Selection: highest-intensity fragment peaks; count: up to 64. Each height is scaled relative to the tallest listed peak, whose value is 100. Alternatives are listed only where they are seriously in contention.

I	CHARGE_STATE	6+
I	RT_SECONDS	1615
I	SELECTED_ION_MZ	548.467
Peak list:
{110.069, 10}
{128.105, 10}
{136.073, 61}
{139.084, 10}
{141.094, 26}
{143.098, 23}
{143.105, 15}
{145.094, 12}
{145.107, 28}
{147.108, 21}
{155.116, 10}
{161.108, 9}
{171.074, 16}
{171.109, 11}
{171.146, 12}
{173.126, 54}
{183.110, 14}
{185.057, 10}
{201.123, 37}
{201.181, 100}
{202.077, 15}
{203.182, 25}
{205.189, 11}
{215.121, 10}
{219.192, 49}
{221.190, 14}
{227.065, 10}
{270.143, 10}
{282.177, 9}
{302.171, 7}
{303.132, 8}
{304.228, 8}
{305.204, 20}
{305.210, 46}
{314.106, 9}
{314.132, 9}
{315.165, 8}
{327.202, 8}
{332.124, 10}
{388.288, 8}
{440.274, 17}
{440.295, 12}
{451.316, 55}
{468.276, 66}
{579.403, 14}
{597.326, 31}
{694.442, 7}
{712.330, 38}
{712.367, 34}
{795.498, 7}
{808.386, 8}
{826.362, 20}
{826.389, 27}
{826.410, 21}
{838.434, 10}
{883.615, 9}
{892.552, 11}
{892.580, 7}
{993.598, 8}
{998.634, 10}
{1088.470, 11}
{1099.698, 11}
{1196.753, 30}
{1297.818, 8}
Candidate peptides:
1. [iTRAQ8plex]-YEDNFDSTSNLVVTVTPTDK[iTRAQ8plex]K[iTRAQ8plex]: high, 99%
Mods: an iTRAQ 8-plex tag on the N-terminus, an iTRAQ 8-plex tag on K20 and an iTRAQ 8-plex tag on K21
Chemical formula: C124[13C]21H233N34[15N]3O48
Monoisotopic mass: 3284.7544 Da
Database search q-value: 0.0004
Observed mass: 3284.758 Da
Order not shown by the fragments: D3-N4, F5-D6, S7-V15
Labelled peaks: imm Y 136.073, internal TVT 302.171, internal TSN 303.132, internal PTD 314.132, internal SNL 315.165, internal NLV 327.202, a1 440.274, y1 451.316, b1 468.276, b2 597.326, b4-H2O 808.386, b4 826.389, y2 883.615, y3 998.634, b6 1088.470, y4 1099.698, y5 1196.753, y6 1297.818

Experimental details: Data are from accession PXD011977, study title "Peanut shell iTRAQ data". Sample from Arachis hypogaea. Sample details: run type: fraction series; material: shell; extract: high-pH reversed-phase peptide fraction; itraq channels: mixed treatment conditions. Digestion of the proteins employed trypsin. Acquired on TripleTOF 5600.